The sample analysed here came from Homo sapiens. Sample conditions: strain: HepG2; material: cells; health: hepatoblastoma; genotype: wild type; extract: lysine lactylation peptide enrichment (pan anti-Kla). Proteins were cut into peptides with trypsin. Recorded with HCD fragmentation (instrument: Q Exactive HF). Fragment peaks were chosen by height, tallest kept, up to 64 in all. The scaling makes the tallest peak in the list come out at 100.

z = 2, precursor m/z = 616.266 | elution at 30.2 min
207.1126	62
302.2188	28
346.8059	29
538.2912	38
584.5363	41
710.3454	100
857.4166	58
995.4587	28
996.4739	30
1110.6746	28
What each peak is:
* 538.2912 = y3
* 710.3454 = y5
* 857.4166 = y6
Interpretation: GDDSFGDK(lac)YR
Confidence: 40%
Observed mass: 1230.517 Da